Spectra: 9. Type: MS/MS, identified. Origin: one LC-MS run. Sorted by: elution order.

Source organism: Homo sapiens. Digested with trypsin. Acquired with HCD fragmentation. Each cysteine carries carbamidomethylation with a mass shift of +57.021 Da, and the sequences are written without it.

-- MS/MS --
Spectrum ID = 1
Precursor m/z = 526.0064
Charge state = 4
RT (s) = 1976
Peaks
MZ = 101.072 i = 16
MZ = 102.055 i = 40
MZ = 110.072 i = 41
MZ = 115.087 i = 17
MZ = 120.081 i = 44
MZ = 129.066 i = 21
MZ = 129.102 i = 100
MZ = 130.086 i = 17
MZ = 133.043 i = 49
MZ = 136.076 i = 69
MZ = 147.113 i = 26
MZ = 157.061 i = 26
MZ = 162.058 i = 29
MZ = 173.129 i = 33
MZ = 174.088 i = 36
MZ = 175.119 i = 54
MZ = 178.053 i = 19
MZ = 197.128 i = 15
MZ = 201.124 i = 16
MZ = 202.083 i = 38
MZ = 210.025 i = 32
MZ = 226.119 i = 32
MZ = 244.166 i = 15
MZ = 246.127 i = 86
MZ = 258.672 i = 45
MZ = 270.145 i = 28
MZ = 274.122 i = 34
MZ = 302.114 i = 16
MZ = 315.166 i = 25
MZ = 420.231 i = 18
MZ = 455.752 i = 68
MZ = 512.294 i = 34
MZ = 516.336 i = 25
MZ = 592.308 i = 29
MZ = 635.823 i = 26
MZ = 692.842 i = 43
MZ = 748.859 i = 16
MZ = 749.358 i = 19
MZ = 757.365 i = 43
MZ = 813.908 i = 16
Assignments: 175.119 [y1], 130.086 [y3 3+], 516.336 [y4], 258.672 [y4 2+], 420.231 [y7 2+], 455.752 [y8 2+], 512.294 [y9 2+], 592.308 [y10 2+], 635.823 [y11 2+], 692.842 [y12 2+], 757.365 [y13 2+], 813.908 [y14 2+], 202.083 [b2], 315.166 [b3], 748.859 [y13-NH3 2+], 174.088 [a2], 173.129 [int. SL-CO], 201.124 [int. SL], 246.127 [int. LC-CO], 274.122 [int. LC], 102.055 [immonium E], 110.072 [immonium H], 133.043 [immonium C(cam)], 749.358 [y13-NH3 2+ M+1]
Hits:
#1 NSLCIENSCIAAHDKRGR (99%)
Chemical formula: C83H141N31O29S2
Calculated monoisotopic mass: 2099.9953 Da
Mass error: +0.6 ppm
Precursor neutral mass: 2099.996 Da

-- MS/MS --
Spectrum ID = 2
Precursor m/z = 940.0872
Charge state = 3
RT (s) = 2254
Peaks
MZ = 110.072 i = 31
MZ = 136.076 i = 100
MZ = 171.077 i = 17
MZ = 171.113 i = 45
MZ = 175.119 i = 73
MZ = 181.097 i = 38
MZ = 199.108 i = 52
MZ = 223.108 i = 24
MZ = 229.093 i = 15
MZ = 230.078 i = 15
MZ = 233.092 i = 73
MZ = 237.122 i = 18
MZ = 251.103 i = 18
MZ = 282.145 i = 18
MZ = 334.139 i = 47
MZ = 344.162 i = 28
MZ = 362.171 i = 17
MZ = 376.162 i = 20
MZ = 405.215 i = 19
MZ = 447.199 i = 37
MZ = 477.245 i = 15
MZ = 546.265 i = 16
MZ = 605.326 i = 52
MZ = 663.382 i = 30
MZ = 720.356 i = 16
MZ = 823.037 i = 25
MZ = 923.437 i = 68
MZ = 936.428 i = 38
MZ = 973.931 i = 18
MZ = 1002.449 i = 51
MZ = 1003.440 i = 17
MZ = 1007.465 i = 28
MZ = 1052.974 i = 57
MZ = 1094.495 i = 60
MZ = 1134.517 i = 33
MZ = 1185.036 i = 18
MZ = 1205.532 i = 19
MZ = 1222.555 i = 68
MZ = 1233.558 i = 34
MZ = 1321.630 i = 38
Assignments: 175.119 [y1], 405.215 [y3], 605.326 [y5], 720.356 [y6], 936.428 [y8], 1007.465 [y9], 1094.495 [y10], 1222.555 [y11], 1321.630 [y12], 973.931 [y18 2+], 1002.449 [y19 2+], 1052.974 [y20 2+], 1185.036 [y22 2+], 1233.558 [y23 2+], 251.103 [b2], 1205.532 [y11-NH3], 233.092 [b2-H2O], 334.139 [b3-H2O], 223.108 [a2], 171.113 [int. TP-CO], 181.097 [int. TP-H2O], 199.108 [int. TP], 344.162 [int. PTY-H2O], 362.171 [int. PTY], 110.072 [immonium H], 136.076 [immonium Y]
Hits:
#1 YSTPTYTGGQSESHVQSASEDTVTER as its M+1 isotope (90%)
Chemical formula: C116H177N33O49
Calculated monoisotopic mass: 2816.2373 Da
Precursor neutral mass: 2817.240 Da (M+1 peak)

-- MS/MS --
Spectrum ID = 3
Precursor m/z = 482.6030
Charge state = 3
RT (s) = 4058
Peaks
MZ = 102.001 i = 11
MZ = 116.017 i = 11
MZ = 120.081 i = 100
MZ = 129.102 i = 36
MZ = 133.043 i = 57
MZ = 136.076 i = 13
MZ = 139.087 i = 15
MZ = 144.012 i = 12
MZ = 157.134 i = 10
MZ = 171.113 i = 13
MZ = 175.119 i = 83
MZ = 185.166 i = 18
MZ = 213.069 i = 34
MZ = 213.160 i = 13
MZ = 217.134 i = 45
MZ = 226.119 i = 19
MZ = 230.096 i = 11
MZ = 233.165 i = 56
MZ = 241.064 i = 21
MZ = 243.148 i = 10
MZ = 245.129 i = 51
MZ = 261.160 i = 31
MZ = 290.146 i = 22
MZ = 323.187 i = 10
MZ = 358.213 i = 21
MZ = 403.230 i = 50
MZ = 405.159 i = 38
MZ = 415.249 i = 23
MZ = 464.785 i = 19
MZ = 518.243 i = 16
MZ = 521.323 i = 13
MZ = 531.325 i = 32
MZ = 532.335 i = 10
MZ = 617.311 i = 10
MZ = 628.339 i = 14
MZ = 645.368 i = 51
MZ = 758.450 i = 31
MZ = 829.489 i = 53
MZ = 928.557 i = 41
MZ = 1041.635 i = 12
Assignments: 175.119 [y1], 290.146 [y2], 403.230 [y3], 531.325 [y4], 645.368 [y5], 323.187 [y5 2+], 758.450 [y6], 829.489 [y7], 415.249 [y7 2+], 928.557 [y8], 464.785 [y8 2+], 1041.635 [y9], 521.323 [y9 2+], 405.159 [b3], 518.243 [b4], 617.311 [b5], 628.339 [y5-NH3], 133.043 [a1], 230.096 [a2], 171.113 [int. VA], 185.166 [int. IV-CO], 213.160 [int. IV], 217.134 [int. PF-CO], 233.165 [int. FI-CO], 245.129 [int. PF], 261.160 [int. FI], 358.213 [int. PFI], 120.081 [immonium F]
Hits:
#1 CPFIVALNKIDR (99%)
Chemical formula: C65H108N18O17S
Calculated monoisotopic mass: 1444.7861 Da
Mass error: +0.8 ppm
Precursor neutral mass: 1444.787 Da

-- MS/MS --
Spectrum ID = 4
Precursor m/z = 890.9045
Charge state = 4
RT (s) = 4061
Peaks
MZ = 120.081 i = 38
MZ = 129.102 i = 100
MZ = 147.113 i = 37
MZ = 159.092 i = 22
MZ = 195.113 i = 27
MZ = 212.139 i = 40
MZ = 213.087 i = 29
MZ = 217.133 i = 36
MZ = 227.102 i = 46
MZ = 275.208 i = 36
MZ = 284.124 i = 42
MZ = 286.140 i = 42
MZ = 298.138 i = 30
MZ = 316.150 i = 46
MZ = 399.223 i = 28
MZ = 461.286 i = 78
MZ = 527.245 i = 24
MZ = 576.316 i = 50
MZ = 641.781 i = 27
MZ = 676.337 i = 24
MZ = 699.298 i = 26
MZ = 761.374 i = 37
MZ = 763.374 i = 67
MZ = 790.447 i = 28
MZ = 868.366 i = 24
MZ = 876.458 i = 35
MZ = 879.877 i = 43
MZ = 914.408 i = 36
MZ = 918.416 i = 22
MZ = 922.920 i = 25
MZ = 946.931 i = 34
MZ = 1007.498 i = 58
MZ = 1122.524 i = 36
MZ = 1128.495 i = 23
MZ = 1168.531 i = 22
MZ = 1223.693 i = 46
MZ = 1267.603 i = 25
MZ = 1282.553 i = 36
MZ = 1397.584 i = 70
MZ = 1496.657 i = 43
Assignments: 147.113 [y1], 275.208 [y2], 461.286 [y3], 576.316 [y4], 790.447 [y6], 1007.498 [y8], 1122.524 [y9], 1282.553 [y10], 641.781 [y10 2+], 1397.584 [y11], 699.298 [y11 2+], 1496.657 [y12], 918.416 [y15 2+], 946.931 [y16 2+], 1128.495 [y19 2+], 316.150 [b8 3+], 129.102 [y1-H2O], 213.087 [int. PD], 227.102 [int. EP], 284.124 [int. ADP], 527.245 [int. PDKAD], 120.081 [immonium F], 159.092 [immonium W]
Hits:
#1 [Carbamyl]-M[Oxidation]KSEPDKADPFSFEGPEIVDCDGCTIDWKK (90%)
Chemical formula: C153H230N38O54S3
Calculated monoisotopic mass: 3559.5582 Da
Mass error: +8.6 ppm
Precursor neutral mass: 3559.589 Da

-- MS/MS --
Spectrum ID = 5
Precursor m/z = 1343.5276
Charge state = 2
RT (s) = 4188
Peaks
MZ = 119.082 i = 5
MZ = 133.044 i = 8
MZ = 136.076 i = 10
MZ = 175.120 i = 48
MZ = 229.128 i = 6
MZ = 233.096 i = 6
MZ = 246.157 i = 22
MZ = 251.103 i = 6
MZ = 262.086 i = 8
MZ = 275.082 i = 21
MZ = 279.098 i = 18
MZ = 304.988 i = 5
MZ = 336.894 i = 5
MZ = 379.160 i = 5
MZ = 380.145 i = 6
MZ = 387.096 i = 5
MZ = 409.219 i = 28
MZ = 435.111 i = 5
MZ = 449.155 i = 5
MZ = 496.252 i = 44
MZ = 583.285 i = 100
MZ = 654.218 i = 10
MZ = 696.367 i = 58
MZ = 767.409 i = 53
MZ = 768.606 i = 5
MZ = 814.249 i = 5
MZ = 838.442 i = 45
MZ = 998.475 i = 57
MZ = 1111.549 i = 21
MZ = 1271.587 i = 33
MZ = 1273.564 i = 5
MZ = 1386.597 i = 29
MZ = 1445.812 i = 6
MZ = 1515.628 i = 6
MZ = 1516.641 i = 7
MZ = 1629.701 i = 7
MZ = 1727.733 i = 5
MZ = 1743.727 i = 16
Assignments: 175.120 [y1], 246.157 [y2], 409.219 [y3], 496.252 [y4], 583.285 [y5], 696.367 [y6], 767.409 [y7], 838.442 [y8], 998.475 [y9], 1111.549 [y10], 1271.587 [y11], 1629.701 [y14], 1743.727 [y15], 279.098 [b2], 380.145 [b3], 654.218 [b5], 814.249 [b6], 229.128 [y2-NH3], 251.103 [a2], 262.086 [int. TC], 275.082 [int. CN], 435.111 [int. CNC], 133.044 [immonium C(cam)], 136.076 [immonium Y]
Hits:
#1 YDTCNCQNNEDCLCAALSSYAR as its M+1 isotope (90%)
Chemical formula: C105H161N33O42S4
Calculated monoisotopic mass: 2684.0360 Da
Precursor neutral mass: 2685.041 Da (M+1 peak)

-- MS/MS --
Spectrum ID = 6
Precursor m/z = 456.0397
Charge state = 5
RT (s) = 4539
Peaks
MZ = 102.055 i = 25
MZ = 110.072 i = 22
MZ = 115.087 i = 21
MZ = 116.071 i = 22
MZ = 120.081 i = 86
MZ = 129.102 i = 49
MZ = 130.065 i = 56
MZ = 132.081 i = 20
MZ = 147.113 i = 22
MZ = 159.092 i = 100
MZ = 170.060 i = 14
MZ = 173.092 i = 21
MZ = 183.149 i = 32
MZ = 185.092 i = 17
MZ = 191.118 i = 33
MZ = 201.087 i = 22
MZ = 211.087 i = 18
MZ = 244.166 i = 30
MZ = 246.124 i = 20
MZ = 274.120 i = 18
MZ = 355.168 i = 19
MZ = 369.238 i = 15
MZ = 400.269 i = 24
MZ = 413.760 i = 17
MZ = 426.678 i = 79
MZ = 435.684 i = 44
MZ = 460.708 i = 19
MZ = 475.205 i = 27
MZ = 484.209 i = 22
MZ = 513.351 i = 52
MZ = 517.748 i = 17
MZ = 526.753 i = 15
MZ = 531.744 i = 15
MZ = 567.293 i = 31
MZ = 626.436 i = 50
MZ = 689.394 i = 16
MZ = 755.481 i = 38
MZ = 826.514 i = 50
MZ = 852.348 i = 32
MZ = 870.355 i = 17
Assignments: 147.113 [y1], 244.166 [y2], 400.269 [y3], 513.351 [y4], 626.436 [y5], 755.481 [y6], 826.514 [y7], 413.760 [y7 2+], 870.355 [b8], 435.684 [b8 2+], 484.209 [b9 2+], 129.102 [y1-H2O], 369.238 [y6-H2O 2+], 852.348 [b8-H2O], 426.678 [b8-H2O 2+], 475.205 [b9-H2O 2+], 531.744 [b10-H2O 2+], 102.055 [a1], 173.092 [int. AE-CO], 185.092 [int. PS], 201.087 [int. AE], 246.124 [int. SW-CO], 274.120 [int. SW], 110.072 [immonium H], 159.092 [immonium W]
Hits:
#1 EGTKDSHDPLPSWAELLRPK (90%)
Chemical formula: C101H158N28O32
Calculated monoisotopic mass: 2275.1597 Da
Mass error: +1.1 ppm
Precursor neutral mass: 2275.162 Da

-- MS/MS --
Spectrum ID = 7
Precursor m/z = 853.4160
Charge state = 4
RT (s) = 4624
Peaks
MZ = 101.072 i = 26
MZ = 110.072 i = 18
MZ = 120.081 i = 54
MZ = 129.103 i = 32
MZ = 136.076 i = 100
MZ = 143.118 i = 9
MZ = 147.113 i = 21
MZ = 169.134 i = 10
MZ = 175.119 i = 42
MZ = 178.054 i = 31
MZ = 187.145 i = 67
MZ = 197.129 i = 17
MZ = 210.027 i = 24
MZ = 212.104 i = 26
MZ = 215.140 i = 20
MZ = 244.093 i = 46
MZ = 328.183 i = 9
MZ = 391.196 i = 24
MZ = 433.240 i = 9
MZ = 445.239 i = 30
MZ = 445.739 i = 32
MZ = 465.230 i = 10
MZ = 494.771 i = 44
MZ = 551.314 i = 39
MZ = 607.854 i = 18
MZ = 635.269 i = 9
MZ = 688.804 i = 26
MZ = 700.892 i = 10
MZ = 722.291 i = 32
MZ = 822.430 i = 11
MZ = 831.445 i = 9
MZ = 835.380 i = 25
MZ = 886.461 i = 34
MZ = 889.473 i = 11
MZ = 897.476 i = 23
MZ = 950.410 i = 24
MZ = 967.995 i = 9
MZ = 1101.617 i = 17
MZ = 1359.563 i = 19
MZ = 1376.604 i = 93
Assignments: 175.119 [y1], 391.196 [y3], 635.269 [y5], 722.291 [y6], 835.380 [y7], 950.410 [y8], 1376.604 [y12], 688.804 [y12 2+], 465.230 [b4], 889.473 [b8], 445.239 [b8 2+], 494.771 [b9 2+], 1101.617 [b10], 551.314 [b10 2+], 607.854 [b11 2+], 700.892 [b13 2+], 822.430 [b15 2+], 886.461 [b16 2+], 967.995 [b17 2+], 1359.563 [y12-NH3], 169.134 [int. PV-CO], 197.129 [int. PV], 212.104 [int. PN], 244.093 [int. QD], 101.072 [immonium Q], 110.072 [immonium H], 136.076 [immonium Y], 445.739 [b8 2+ M+1]
Hits:
#1 NGRHPVIDVLLGEQDQYVPNNTDLSEDSER as its M+1 isotope (90%)
Chemical formula: C143H225N43O54
Calculated monoisotopic mass: 3408.6182 Da
Precursor neutral mass: 3409.635 Da (M+1 peak)

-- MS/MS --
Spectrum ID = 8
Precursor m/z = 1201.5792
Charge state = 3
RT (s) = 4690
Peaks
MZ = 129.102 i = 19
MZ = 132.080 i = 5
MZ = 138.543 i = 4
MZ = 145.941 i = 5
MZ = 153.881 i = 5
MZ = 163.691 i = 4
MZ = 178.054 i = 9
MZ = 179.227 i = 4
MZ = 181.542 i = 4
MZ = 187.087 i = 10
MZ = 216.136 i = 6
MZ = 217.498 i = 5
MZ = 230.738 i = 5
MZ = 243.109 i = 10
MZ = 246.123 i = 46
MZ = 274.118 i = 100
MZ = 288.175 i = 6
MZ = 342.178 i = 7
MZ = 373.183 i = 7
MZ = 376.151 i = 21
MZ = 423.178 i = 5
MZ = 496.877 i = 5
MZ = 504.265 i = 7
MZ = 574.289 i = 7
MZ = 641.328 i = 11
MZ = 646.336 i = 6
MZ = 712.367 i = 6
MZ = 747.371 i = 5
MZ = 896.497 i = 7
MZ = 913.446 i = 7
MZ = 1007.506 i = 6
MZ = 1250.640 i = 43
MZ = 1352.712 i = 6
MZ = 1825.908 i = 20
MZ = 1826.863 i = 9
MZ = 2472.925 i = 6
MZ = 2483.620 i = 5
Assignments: 504.265 [y4], 641.328 [y5], 712.367 [y6], 896.497 [y8], 1250.640 [y11], 1825.908 [y16], 913.446 [y16 2+], 274.118 [b2], 373.183 [b3], 129.102 [y1-H2O], 1007.506 [y9-NH3], 246.123 [a2], 216.136 [int. SK], 243.109 [int. NQ], 342.178 [int. VNQ], 376.151 [int. PYD]
Hits:
#1 SWVNQMESQTGEASKLPYDVTPEQALAHEEVK as its M+1 isotope (85%)
#2 something unlisted (15%)
Chemical formula: C156H241N41O55S
Calculated monoisotopic mass: 3600.7042 Da
Precursor neutral mass: 3601.716 Da (M+1 peak)

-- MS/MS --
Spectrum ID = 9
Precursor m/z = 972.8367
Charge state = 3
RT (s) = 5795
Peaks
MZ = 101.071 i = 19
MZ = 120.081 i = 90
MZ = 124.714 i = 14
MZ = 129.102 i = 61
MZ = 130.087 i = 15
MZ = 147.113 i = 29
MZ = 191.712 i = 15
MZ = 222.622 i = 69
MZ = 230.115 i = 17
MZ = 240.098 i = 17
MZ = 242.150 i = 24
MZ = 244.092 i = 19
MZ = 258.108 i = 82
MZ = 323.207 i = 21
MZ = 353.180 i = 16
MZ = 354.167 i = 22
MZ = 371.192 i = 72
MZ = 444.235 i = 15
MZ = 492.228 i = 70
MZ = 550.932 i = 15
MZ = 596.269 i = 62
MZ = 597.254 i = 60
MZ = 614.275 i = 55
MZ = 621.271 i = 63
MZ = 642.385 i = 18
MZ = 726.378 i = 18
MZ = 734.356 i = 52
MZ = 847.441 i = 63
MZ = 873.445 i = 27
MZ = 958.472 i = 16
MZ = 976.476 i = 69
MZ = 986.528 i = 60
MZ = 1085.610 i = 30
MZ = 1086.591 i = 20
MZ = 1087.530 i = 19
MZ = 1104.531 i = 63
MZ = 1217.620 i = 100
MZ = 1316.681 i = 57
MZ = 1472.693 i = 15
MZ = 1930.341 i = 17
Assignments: 147.113 [y1], 492.228 [y4], 621.271 [y5], 734.356 [y6], 847.441 [y7], 976.476 [y8], 1104.531 [y9], 1217.620 [y10], 1316.681 [y11], 258.108 [b2], 371.192 [b3], 614.275 [b5], 129.102 [y1-H2O], 130.087 [y1-NH3], 958.472 [y8-H2O], 1087.530 [y9-NH3], 240.098 [b2-H2O], 353.180 [b3-H2O], 354.167 [b3-NH3], 596.269 [b5-H2O], 597.254 [b5-NH3], 101.071 [a1], 230.115 [a2], 242.150 [int. LQ], 244.092 [int. NE], 323.207 [int. PPK], 120.081 [immonium F]
Hits:
#1 QELNEPPKQSTSFLVLQEILESEEK as its M+1 isotope (90%)
Chemical formula: C128H207N31O46
Calculated monoisotopic mass: 2914.4811 Da
Precursor neutral mass: 2915.488 Da (M+1 peak)